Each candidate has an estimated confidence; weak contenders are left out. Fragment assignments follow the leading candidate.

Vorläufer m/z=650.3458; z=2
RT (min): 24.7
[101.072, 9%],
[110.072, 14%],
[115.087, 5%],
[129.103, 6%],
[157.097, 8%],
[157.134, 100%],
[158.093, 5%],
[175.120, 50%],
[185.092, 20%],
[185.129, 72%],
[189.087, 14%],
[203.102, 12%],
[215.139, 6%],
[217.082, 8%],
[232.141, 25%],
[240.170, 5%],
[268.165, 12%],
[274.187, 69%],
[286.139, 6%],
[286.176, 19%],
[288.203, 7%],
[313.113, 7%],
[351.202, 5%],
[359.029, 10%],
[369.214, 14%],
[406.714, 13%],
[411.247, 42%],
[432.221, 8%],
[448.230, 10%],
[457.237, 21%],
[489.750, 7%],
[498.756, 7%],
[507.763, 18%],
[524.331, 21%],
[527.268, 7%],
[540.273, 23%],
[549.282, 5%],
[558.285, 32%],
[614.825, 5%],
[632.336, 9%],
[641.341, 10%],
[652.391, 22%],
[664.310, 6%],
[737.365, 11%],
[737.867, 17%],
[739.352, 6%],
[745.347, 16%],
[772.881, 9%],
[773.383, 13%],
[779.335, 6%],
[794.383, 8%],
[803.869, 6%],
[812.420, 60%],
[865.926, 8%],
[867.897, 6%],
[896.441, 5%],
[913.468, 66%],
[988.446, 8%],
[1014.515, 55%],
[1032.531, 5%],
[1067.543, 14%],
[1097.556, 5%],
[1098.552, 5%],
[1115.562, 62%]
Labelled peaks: {"y_1": 175.12, "y_2": 274.19, "y_3": 411.25, "y_4": 524.33, "y_5": 652.39, "y_6": 812.42, "y_6(2+)": 406.71, "y_7": 913.47, "y_7(2+)": 457.24, "y_8": 1014.52, "y_8(2+)": 507.76, "y_9": 1115.56, "y_9(2+)": 558.29, "y_10(2+)": 614.83, "b_2": 185.13, "b_3": 286.18, "y_1-NH3": 158.09, "y_7-NH3": 896.44, "y_7-H2O(2+)": 448.23, "y_8-H2O(2+)": 498.76, "y_9-H2O": 1097.56, "y_9-H2O(2+)": 549.28, "b_3-H2O": 268.17, "b_4-H2O": 369.21, "a_2": 157.13, "p-H2O(2+)": 641.34, "TT-H2O internal": 185.09, "TT internal": 203.10, "LT internal": 215.14, "imm(Q)": 101.07, "imm(H)": 110.07, "y_9-H2O 13C": 1098.55}
Call: ALTTTC[Carbamidomethyl]QLHVR
Confidence: 99%
PTMs: carbamidomethylation on C6; Theoretical neutral mass: 1298.6765 Da; Error: +0.4 ppm; Explained intensity: 74%; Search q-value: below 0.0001; From protein: Succinate dehydrogenase iron-sulfur protein (sdhB, Q0RE26); Organism: Frankia alni; Precursor neutral mass: 1298.677 Da; Order not fixed by the main ion series: none

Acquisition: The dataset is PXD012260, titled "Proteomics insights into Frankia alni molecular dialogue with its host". The specimen is from Frankia alni ACN14a. Experimental condition: strain: ACN14a. Digestion: trypsin. Acquisition was done on Q Exactive.